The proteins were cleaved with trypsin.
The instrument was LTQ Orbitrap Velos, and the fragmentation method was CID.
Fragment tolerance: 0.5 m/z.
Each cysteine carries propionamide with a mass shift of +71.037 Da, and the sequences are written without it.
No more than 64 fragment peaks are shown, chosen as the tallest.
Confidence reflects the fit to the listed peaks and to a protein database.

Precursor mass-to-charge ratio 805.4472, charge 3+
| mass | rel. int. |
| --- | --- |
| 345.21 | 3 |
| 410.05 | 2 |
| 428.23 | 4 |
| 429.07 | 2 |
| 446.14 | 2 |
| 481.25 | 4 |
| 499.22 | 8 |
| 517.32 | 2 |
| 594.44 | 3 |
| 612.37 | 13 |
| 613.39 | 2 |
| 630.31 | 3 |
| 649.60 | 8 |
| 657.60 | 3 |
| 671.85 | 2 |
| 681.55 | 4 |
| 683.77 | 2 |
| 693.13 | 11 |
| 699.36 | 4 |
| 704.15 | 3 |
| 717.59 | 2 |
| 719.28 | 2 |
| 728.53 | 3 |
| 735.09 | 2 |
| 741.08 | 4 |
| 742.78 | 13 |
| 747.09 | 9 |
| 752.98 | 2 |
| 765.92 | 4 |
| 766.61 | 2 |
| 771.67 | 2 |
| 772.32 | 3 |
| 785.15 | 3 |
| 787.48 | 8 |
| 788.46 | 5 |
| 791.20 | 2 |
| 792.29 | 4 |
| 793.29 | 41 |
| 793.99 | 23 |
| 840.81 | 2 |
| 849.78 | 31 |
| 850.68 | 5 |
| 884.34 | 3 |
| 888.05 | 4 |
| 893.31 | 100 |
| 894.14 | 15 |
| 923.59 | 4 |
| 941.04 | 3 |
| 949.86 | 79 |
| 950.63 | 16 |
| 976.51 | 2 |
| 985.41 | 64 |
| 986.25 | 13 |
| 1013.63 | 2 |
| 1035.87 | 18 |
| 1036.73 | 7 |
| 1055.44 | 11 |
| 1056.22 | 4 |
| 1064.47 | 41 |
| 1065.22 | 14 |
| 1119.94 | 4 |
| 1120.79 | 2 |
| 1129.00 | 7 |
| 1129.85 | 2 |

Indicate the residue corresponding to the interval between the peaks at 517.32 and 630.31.
For a gap of 112.99, the match is leucine or isoleucine (L/I), with residue mass 113.08.

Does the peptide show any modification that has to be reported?
No, there is none to report.

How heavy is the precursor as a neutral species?
The expression (m/z − 1.00728) × 3 evaluates to 2413.320 Da.

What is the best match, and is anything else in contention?
TGEGTALSLTVSGAVVDKAAQIAVR, 0.99

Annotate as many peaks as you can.
  728.53 y7
  649.60 y13²⁺
  693.13 y14²⁺
  742.78 y15²⁺
  793.29 y16²⁺
  849.78 y17²⁺
  893.31 y18²⁺
  949.86 y19²⁺
  985.41 y20²⁺
  1064.47 y22²⁺
  446.14 b5
  517.32 b6
  630.31 b7
  428.23 b5-H2O
  499.22 b6-H2O
  699.36 b8-H2O
  747.09 y23-H2O³⁺ or y23-NH3³⁺
  1035.87 y21²⁺ or b22²⁺
  1055.44 y22-H2O²⁺ or y22-NH3²⁺

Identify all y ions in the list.
y7, y13, y14, y15, y16, y17, y18, y19, y20 and y22.

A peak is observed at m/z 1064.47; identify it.
m/z 1064.47 represents y22²⁺, namely the last 22 residues (GTALSLTVSGAVVDKAAQIAVR), charge 2+.

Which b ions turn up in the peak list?
b5, b6 and b7.